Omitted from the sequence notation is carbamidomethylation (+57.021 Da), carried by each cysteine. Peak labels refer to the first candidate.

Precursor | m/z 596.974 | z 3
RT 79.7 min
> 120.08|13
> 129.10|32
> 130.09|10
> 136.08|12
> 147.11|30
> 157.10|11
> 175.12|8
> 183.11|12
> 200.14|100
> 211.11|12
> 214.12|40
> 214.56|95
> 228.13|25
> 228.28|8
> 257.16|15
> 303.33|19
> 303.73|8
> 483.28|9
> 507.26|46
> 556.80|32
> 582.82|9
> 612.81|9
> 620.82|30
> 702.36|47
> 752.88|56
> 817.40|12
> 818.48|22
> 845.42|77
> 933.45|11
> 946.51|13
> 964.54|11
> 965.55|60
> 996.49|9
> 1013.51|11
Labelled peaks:
mz,ion
175.12,y1+
1013.51,y8+
507.26,y8++
556.80,y9++
620.82,y10++
702.36,y11++
752.88,y12++
845.42,y15++
157.10,b2+
214.12,b3+
996.49,y8-NH3+
129.10,a2+
200.14,int QV-CO
228.13,int QV
136.08,immonium Y
Best match: VGGATYQVPMEVRPER
Match confidence: 99%
Formula: C77H125N23O24S
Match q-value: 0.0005
Measured neutral mass: 1787.900 Da

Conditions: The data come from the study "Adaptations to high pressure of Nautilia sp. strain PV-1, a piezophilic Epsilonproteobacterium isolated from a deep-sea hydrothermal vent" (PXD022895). Origin (species): Nautilia sp. PV-1. enzyme=trypsin. The instrument in this experiment was Q Exactive HF.